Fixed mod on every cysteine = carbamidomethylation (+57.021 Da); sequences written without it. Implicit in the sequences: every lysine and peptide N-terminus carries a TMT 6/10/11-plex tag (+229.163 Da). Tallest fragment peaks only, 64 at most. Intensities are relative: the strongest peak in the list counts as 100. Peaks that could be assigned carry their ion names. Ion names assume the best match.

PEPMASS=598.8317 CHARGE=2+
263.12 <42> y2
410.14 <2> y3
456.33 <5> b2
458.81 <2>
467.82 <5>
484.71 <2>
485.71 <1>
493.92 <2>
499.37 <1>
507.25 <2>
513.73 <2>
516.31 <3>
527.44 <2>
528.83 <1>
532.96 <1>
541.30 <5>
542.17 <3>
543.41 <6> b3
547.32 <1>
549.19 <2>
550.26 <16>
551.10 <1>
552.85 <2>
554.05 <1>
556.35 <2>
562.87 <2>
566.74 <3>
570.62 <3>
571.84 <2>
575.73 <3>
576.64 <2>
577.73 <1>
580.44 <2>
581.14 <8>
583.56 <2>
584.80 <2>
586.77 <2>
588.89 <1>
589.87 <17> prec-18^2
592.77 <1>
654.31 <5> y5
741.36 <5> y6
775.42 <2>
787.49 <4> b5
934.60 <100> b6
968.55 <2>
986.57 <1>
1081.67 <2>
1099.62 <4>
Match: LLSPFM(+15.99)PF
Probability: 98%
Modifications: oxidation on M6
Formula: C56[13C]4H90N9[15N]O13S
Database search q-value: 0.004
Residues the ladder does not order: L1-L2, P4-F5, P7-F8

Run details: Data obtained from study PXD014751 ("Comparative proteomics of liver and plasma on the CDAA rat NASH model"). In terms of species, the sample is from Rattus norvegicus. Sample conditions: strain: Han Wistar (RjHan:WI); time: 12 weeks on diet; diet: CDAA and CSAA animals mixed in one TMT plex. The enzyme used for digestion was trypsin. MS2 spectra: CID, acquired on Orbitrap Fusion Lumos. Fragment m/z values are accurate only to about 0.5.